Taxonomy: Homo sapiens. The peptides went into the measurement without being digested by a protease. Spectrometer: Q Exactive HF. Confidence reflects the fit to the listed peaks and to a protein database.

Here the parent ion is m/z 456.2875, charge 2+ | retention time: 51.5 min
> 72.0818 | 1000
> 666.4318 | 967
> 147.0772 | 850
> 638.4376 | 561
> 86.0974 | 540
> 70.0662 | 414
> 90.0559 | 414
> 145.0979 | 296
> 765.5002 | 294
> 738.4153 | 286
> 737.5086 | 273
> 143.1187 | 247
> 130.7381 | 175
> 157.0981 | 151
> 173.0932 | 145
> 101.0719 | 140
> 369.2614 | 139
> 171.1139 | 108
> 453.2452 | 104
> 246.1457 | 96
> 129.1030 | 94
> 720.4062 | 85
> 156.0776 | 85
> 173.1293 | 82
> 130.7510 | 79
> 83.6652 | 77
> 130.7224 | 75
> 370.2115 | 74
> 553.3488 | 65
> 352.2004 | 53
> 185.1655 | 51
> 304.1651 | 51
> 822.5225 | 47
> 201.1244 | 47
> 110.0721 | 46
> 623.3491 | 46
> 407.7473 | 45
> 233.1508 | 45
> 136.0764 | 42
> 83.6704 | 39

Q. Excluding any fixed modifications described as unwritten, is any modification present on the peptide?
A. None.

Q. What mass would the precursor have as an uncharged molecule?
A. Result 910.560 Da; calc: (m/z − 1.00728) × 2.

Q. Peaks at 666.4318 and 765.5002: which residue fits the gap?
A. The step is 99.0684; valine (V) has residue mass 99.0684 and matches it.

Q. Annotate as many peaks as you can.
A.
70.0662,imm P
72.0818,imm V
86.0974,imm L/I
90.0559,y1
129.1030,internal-VG-28
147.0772,y2
157.0981,internal-VG
173.1293,internal-SI-28
185.1655,a2
201.1244,internal-SI
246.1457,y3
369.2614,b3
553.3488,b5
638.4376,a6
666.4318,b6
737.5086,a7
765.5002,b7
822.5225,b8

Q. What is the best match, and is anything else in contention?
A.
  IVRPSIVGA 99%